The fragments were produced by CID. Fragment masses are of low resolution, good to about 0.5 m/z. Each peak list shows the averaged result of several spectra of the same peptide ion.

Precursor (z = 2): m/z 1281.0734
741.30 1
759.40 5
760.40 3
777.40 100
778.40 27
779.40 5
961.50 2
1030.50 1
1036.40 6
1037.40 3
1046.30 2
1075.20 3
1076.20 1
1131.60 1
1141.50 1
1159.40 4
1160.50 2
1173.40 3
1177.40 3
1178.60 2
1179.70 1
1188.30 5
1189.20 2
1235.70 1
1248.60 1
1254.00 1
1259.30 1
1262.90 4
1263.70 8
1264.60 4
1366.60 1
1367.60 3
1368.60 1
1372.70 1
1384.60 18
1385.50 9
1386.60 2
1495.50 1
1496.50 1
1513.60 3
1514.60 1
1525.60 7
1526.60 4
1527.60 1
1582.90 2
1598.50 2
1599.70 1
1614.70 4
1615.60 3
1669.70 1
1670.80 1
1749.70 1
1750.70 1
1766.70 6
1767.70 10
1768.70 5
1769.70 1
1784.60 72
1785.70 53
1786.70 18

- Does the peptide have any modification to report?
  Yes, the peptide carries carbamidomethylation on C6.

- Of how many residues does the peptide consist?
  Peptide length = 24 residues.

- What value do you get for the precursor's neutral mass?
  Take the m/z, subtract 1.00728, multiply what remains by 2, and you get 2560.132 Da.

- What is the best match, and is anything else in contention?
  GELLGC(+57.02)FGLTEPNHGSDPGSMETR
Chance of being right: 99%

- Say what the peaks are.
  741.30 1 none
759.40 5 none
760.40 3 none
777.40 100 y7 or b7
778.40 27 none
779.40 5 none
961.50 2 none
1030.50 1 none
1036.40 6 y10
1037.40 3 y10 13C
1046.30 2 none
1075.20 3 y20++
1076.20 1 none
1131.60 1 none
1141.50 1 none
1159.40 4 b11-H2O
1160.50 2 b11-H2O 13C
1173.40 3 y11
1177.40 3 b11
1178.60 2 b11 13C
1179.70 1 none
1188.30 5 y22++
1189.20 2 none
1235.70 1 none
1248.60 1 none
1254.00 1 none
1259.30 1 none
1262.90 4 none
1263.70 8 none
1264.60 4 none
1366.60 1 none
1367.60 3 y13-NH3
1368.60 1 y13-NH3 13C
1372.70 1 none
1384.60 18 y13
1385.50 9 y13 13C
1386.60 2 none
1495.50 1 none
1496.50 1 none
1513.60 3 y14
1514.60 1 y14 13C
1525.60 7 b14
1526.60 4 b14 13C
1527.60 1 none
1582.90 2 none
1598.50 2 none
1599.70 1 none
1614.70 4 y15
1615.60 3 y15 13C
1669.70 1 none
1670.80 1 none
1749.70 1 none
1750.70 1 none
1766.70 6 none
1767.70 10 b17-NH3 or y17-NH3
1768.70 5 none
1769.70 1 none
1784.60 72 y17
1785.70 53 y17 13C
1786.70 18 none

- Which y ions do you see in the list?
  y10, y11, y13, y14, y15, y17, y20 and y22.

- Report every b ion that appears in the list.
  b11 and b14.